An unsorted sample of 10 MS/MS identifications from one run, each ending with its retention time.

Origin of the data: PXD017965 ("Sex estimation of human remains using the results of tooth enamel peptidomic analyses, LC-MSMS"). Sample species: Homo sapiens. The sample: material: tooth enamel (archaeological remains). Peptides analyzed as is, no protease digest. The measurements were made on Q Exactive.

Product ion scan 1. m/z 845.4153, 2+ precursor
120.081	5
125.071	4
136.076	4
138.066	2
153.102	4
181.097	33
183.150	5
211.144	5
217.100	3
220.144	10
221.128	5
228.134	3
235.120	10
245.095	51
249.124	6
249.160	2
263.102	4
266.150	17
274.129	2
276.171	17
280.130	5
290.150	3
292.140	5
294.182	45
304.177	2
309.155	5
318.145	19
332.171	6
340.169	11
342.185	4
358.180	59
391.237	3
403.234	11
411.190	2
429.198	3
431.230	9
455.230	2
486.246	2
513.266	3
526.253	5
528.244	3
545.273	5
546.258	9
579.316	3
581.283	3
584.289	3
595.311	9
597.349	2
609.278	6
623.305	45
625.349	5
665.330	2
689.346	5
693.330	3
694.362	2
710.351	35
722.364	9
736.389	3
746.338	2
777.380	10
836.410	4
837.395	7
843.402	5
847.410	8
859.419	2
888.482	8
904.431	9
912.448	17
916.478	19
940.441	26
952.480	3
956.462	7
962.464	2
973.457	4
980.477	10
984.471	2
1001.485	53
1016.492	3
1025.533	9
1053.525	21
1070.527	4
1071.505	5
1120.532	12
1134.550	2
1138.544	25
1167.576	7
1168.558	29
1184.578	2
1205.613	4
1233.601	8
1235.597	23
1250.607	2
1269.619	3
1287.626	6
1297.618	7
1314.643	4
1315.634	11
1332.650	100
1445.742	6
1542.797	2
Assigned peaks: 280.130 is y2 +NF, 710.351 is y6, 847.410 is y7 +H, 904.431 is y8 +G, 1001.485 is y9 +P, 1138.544 is y10 +H, 1235.597 is y11 +P, 1332.650 is y12 +P, 1445.742 is y13 +L, 1542.797 is y14 +P, 245.095 is b2 +M[Oxidation]P, 358.180 is b3 +L, 455.230 is b4 +P, 689.346 is b6 +PH, 980.477 is b9 +PGH, 1134.550 is b11 +PG, 1297.618 is b12 +Y, 263.102 is y2-17, 693.330 is y6-17, 1315.634 is y12-17, 181.097 is b2-64, 294.182 is b3-64, 340.169 is b3-18, 391.237 is b4-64, 625.349 is b6-64, 916.478 is b9-64, 962.464 is b9-18, 217.100 is a2, 952.480 is a9, 1269.619 is a12, 836.410 is precursor-18(2+), 183.150 is int(PL-28), 211.144 is int(PL), 228.134 is int(IN), 235.120 is int(PH), 292.140 is int(HPG), 318.145 is int(PGY), 332.171 is int(PPH), 429.198 is int(HPGH), 431.230 is int(PGYI), 486.246 is int(PPHPG), 526.253 is int(PHPGH), 545.273 is int(PGYIN), 609.278 is int(PGHPGY), 623.305 is int(PPHPGH), 120.081 is Imm-F, 136.076 is Imm-Y
Rank 1: M[Oxidation]PLPPHPGHPGYINF [0.99]
tR = 53.0 min

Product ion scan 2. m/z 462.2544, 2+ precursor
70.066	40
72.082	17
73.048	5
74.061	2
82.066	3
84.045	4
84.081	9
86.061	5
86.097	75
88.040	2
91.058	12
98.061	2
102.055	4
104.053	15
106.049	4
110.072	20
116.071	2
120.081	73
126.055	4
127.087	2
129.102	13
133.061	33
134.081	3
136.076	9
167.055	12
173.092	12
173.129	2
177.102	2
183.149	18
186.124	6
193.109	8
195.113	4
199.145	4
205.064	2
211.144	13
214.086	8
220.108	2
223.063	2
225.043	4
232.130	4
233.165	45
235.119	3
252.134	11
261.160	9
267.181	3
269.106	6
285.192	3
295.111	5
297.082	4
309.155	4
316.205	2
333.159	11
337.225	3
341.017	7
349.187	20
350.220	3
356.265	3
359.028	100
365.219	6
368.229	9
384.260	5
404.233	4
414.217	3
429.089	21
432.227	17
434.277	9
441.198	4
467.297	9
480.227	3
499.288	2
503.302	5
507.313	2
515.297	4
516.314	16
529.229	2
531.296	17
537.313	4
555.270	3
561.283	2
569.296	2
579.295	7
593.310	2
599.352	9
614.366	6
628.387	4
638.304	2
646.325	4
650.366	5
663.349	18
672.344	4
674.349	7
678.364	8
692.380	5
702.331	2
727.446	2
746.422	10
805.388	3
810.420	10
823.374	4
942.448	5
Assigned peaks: 133.061 is y1 +N, 232.130 is y2 +V, 516.314 is y5 +GKV, 663.349 is y6 +M[Oxidation], 810.420 is y7 +F, 261.160 is b2 +LF, 593.310 is b5 +M[Oxidation]GK, 692.380 is b6 +V, 499.288 is y5-17, 599.352 is y6-64, 646.325 is y6-17, 746.422 is y7-64, 727.446 is b7-64, 233.165 is a2, 285.192 is int(GKV), 333.159 is int(M[Oxidation]GK), 384.260 is int(GKVV), 432.227 is int(M[Oxidation]GKV), 480.227 is int(FM[Oxidation]GK), 72.082 is Imm-V, 84.081 is Imm-K-17, 86.097 is Imm-L/I, 104.053 is Imm-M, 120.081 is Imm-F
Rank 1: LFM[Oxidation]GKVVN [0.99]
tR = 40.6 min

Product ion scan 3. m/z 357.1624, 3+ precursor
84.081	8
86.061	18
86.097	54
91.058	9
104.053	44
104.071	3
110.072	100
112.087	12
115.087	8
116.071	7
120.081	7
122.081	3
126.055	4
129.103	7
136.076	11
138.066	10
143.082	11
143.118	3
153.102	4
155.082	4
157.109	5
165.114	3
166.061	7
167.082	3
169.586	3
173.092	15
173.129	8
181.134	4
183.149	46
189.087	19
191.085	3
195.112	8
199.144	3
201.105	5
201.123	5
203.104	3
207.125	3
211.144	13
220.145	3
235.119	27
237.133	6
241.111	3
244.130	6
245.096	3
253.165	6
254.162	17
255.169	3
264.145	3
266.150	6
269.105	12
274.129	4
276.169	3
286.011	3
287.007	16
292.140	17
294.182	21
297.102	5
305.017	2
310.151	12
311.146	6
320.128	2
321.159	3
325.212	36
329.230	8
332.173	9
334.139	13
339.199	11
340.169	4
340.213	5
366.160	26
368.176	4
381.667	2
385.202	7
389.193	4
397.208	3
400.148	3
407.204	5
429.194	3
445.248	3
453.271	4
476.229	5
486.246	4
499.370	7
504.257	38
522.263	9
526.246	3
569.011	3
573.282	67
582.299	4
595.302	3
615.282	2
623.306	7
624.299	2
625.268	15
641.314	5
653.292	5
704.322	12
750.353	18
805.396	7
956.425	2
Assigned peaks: 173.092 is y2 +PG, 320.128 is y3 +M[Oxidation], 476.229 is y4 +R, 573.282 is y5 +P, 704.322 is y6 +M, 366.160 is b3 +PMH, 750.353 is b6 +MPR, 155.082 is y2-18, 201.105 is a2, 385.202 is int(MPR), 400.148 is int(MHM), 522.263 is int(HMPR), 104.053 is Imm-M, 110.072 is Imm-H, 112.087 is Imm-R-17
Rank 1: PMHMPRM[Oxidation]PG [0.98]
tR = 40.7 min

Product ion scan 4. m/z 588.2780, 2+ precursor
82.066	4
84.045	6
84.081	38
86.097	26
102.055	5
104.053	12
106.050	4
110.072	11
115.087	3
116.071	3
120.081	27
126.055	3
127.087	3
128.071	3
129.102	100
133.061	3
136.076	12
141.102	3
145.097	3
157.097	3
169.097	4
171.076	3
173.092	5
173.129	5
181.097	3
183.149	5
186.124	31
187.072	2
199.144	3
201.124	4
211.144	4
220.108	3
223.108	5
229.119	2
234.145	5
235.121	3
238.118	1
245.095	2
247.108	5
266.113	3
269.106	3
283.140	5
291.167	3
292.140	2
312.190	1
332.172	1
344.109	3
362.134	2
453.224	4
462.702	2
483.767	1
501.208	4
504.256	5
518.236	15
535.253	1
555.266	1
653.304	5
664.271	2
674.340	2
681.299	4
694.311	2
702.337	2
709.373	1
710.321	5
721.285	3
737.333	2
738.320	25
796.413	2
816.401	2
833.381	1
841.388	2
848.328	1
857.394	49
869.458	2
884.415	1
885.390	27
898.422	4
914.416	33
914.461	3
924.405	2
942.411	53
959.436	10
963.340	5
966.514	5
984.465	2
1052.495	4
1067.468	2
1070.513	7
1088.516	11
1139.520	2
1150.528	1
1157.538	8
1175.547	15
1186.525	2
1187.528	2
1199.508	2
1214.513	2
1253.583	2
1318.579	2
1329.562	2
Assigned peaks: 106.050 is y1 +S, 234.145 is y2 +K, 291.167 is y3 +G, 362.134 is b3 +[Gln->pyro-Glu]-QYS, 518.236 is b4 +R, 681.299 is b5 +Y, 738.320 is b6 +G, 885.390 is b7 +F, 942.411 is b8 +G, 1070.513 is b9 +K, 796.413 is y7-18, 501.208 is b4-17, 664.271 is b5-17, 924.405 is b8-18, 462.702 is b8-18(2+), 1052.495 is b9-18, 84.045 is a1, 247.108 is a2, 653.304 is a5, 710.321 is a6, 857.394 is a7, 914.416 is a8, 1175.547 is precursor, 84.081 is Imm-K-17, 120.081 is Imm-F, 136.076 is Imm-Y
Rank 1: [Gln->pyro-Glu]-QYSRYGFGKS [0.99]
tR = 46.7 min

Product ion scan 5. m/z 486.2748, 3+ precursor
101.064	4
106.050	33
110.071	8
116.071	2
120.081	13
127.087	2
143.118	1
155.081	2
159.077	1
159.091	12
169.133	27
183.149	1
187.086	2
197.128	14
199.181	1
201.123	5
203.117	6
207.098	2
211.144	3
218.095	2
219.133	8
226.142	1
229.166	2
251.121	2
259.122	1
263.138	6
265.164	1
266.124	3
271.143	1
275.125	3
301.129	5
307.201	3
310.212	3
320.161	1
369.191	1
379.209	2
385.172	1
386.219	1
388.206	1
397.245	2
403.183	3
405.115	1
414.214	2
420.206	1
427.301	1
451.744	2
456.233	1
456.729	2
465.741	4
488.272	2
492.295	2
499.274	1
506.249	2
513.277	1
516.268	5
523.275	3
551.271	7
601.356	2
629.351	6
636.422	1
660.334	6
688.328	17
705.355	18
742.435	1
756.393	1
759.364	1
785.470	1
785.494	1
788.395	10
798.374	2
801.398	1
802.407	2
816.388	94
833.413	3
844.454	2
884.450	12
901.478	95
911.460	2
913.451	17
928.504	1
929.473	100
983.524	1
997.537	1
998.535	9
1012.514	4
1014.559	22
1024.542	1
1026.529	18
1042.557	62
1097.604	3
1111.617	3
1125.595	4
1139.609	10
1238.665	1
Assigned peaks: 106.050 is y1 +S, 219.133 is y2 +L, 301.129 is b3 +GGW, 414.214 is b4 +L, 551.271 is b5 +H, 688.328 is b6 +H, 816.388 is b7 +Q, 929.473 is b8 +I, 1042.557 is b9 +I, 1139.609 is b10 +P, 201.123 is y2-18, 397.245 is y4-18, 798.374 is b7-18, 911.460 is b8-18, 456.233 is b8-18(2+), 456.729 is b8-17(2+), 1024.542 is b9-18, 386.219 is a4, 523.275 is a5, 660.334 is a6, 788.395 is a7, 901.478 is a8, 1014.559 is a9, 1111.617 is a10, 169.133 is int(PV-28), 183.149 is int(IP-28), 197.128 is int(PV), 211.144 is int(IP), 266.124 is int(HQ), 275.125 is int(HH), 310.212 is int(IPV), 379.209 is int(HQI), 388.206 is int(LHH), 403.183 is int(HHQ), 492.295 is int(HQII), 516.268 is int(LHHQ), 110.071 is Imm-H, 159.091 is Imm-W
Rank 1: GGWLHHQIIPVLS [0.99]
tR = 61.2 min

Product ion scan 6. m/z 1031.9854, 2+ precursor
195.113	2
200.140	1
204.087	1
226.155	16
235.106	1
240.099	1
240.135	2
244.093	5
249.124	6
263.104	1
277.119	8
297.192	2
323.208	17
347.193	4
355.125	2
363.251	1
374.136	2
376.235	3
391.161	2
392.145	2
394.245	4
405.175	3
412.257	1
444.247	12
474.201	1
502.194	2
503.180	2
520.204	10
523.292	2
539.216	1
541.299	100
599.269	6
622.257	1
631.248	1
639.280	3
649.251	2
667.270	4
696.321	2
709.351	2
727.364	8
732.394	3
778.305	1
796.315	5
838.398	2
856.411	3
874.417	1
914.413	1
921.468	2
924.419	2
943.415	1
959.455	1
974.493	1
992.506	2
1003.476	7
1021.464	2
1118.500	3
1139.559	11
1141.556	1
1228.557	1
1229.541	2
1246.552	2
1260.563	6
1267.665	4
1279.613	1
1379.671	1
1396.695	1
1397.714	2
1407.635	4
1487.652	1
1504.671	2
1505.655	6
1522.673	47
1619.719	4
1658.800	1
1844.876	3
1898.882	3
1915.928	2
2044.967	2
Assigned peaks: 347.193 is y3 +KAE, 444.247 is y4 +P, 541.299 is y5 +P, 914.413 is y8 +EED, 1139.559 is y10 +PK, 1267.665 is y11 +K, 1396.695 is y12 +E, 1658.800 is y14 +DF, 277.119 is b2 +FE, 405.175 is b3 +Q, 520.204 is b4 +D, 667.270 is b5 +F, 796.315 is b6 +E, 924.419 is b7 +K, 1021.464 is b8 +P, 1407.635 is b11 +KEE, 1522.673 is b12 +D, 1619.719 is b13 +P, 1844.876 is b15 +PK, 1915.928 is b16 +A, 523.292 is y5-18, 1379.671 is y12-17, 502.194 is b4-18, 503.180 is b4-17, 778.305 is b6-18, 1504.671 is b12-18, 1505.655 is b12-17, 1898.882 is b16-17, 249.124 is a2, 639.280 is a5, 195.113 is int(PP), 200.140 is int(KA), 226.155 is int(KP), 235.106 is int(DF-28), 244.093 is int(QD), 263.104 is int(DF), 297.192 is int(PKA), 323.208 is int(PPK), 374.136 is int(DFE-18), 391.161 is int(QDF), 392.145 is int(DFE), 394.245 is int(PPKA), 599.269 is int(PKEED), 696.321 is int(PKEEDP)
Rank 1: FEQDFEKPKEEDPPKAE [0.99]
tR = 36.8 min

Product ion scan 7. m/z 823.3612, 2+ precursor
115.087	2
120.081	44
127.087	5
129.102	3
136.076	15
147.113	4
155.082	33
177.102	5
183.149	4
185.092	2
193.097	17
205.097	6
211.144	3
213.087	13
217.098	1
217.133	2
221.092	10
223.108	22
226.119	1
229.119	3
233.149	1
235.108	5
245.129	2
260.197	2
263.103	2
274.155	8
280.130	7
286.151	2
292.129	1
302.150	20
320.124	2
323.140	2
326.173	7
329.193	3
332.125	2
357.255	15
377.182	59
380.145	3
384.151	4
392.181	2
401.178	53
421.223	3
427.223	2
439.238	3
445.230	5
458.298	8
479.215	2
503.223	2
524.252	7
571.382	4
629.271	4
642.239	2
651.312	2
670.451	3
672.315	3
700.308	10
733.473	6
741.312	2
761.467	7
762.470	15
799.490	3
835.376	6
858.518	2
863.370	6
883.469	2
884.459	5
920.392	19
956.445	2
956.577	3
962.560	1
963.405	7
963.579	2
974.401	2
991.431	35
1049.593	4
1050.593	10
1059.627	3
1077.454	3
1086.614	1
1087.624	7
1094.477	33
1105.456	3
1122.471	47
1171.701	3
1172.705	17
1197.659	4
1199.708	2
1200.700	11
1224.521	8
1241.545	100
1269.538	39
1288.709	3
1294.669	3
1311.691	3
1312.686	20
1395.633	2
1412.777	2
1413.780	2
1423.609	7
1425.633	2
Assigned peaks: 223.108 is y2 +FG, 280.130 is y3 +G, 377.182 is y4 +P, 524.252 is y5 +F, 286.151 is b2 +RE, 401.178 is b3 +D, 629.271 is b5 +PM, 700.308 is b6 +A, 863.370 is b7 +Y, 920.392 is b8 +G, 991.431 is b9 +A, 1122.471 is b10 +M, 1269.538 is b11 +F, 1423.609 is b13 +PG, 205.097 is y2-18, 384.151 is b3-17, 974.401 is b9-17, 672.315 is a6, 835.376 is a7, 1094.477 is a10, 1241.545 is a11, 127.087 is int(PG-28), 155.082 is int(PG), 185.092 is int(DP-28), 193.097 is int(YG-28), 213.087 is int(DP), 217.133 is int(FP-28), 221.092 is int(YG), 235.108 is int(AY), 245.129 is int(FP), 292.129 is int(AYG), 302.150 is int(FPG), 120.081 is Imm-F, 136.076 is Imm-Y
Rank 1: REDPMAYGAMFPGFG [0.99]
tR = 69.9 min

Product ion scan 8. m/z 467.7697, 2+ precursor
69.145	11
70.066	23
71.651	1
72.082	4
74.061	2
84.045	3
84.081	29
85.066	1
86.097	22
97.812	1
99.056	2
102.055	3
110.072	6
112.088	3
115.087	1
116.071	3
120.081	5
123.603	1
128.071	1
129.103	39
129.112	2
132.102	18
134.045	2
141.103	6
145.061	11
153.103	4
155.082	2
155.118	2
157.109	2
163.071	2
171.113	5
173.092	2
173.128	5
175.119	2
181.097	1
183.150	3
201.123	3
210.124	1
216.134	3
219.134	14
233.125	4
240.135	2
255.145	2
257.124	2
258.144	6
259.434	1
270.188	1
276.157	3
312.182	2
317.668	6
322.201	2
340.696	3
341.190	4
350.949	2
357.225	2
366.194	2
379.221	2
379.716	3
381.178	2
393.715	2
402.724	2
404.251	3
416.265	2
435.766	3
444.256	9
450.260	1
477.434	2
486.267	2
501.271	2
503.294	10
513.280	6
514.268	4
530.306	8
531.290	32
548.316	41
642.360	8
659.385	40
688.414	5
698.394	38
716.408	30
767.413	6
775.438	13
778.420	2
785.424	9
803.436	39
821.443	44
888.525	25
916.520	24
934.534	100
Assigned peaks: 132.102 is y1 +L, 219.134 is y2 +S, 276.157 is y3 +G, 404.251 is y4 +K, 357.225 is b3 +RIS, 444.256 is b4 +S, 531.290 is b5 +S, 659.385 is b6 +K, 716.408 is b7 +G, 803.436 is b8 +S, 201.123 is y2-18, 258.144 is y3-18, 513.280 is b5-18, 514.268 is b5-17, 642.360 is b6-17, 698.394 is b7-18, 785.424 is b8-18, 129.112 is a1, 416.265 is a4, 503.294 is a5, 688.414 is a7, 775.438 is a8, 934.534 is precursor, 84.081 is Imm-K-17, 86.097 is Imm-L/I, 112.088 is Imm-R-17
Rank 1: RISSSKGSL [0.99]
tR = 26.7 min

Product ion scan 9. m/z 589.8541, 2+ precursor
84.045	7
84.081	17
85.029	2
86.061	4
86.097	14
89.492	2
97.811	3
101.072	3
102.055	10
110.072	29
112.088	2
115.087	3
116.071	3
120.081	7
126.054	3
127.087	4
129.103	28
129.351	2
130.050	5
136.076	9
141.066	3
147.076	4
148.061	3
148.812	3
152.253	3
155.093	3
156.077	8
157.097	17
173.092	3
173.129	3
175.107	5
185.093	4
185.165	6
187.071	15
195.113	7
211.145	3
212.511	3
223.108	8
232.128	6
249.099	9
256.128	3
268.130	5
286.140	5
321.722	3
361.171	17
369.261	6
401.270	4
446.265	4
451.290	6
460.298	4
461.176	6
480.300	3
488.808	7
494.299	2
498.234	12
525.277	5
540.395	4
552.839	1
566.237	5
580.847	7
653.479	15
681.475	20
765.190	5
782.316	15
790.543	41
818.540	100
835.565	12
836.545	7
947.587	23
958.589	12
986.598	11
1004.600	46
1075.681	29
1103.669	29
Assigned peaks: 175.107 is y2 +VG, 232.128 is y3 +G, 361.171 is y4 +E, 498.234 is y5 +H, 369.261 is b3 +LVR, 681.475 is b6 +KAL, 818.540 is b7 +H, 947.587 is b8 +E, 1004.600 is b9 +G, 1103.669 is b10 +V, 157.097 is y2-18, 986.598 is b9-18, 185.165 is a2, 653.479 is a6, 790.543 is a7, 580.847 is precursor-18(2+), 187.071 is int(EG), 268.130 is int(EGV-18), 286.140 is int(EGV), 84.045 is Imm-E-18, 84.081 is Imm-K-17, 86.097 is Imm-L/I, 102.055 is Imm-E, 110.072 is Imm-H, 112.088 is Imm-R-17
Rank 1: LVRKALHEGVG [0.99]
tR = 29.1 min

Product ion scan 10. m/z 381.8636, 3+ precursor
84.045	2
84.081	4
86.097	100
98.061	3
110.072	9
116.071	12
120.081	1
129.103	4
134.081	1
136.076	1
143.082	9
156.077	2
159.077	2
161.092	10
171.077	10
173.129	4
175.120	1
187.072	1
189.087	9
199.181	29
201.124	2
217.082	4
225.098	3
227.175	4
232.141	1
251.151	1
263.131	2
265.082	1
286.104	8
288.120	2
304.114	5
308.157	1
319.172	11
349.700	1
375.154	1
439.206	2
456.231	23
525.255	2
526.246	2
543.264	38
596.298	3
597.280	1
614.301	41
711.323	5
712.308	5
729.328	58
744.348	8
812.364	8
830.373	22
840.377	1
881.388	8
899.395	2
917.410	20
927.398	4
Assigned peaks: 232.141 is y2 +RG, 319.172 is y3 +S, 456.231 is y4 +H, 543.264 is y5 +S, 614.301 is y6 +A, 729.328 is y7 +D, 830.373 is y8 +T, 917.410 is y9 +S, 227.175 is b2 +LL, 439.206 is y4-17, 525.255 is y5-18, 263.131 is y5-18(2+), 711.323 is y7-18, 812.364 is y8-18, 899.395 is y9-18, 199.181 is a2, 159.077 is int(AS), 161.092 is int(ST-28), 171.077 is int(ST-18), 173.129 is int(LS-28), 187.072 is int(DA), 189.087 is int(ST), 201.124 is int(LS), 217.082 is int(TD), 225.098 is int(SH), 286.104 is int(STD-18), 288.120 is int(TDA), 304.114 is int(STD), 375.154 is int(STDA), 86.097 is Imm-L/I, 110.072 is Imm-H
Rank 1: LLSTDASHSRG [0.99]
tR = 27.8 min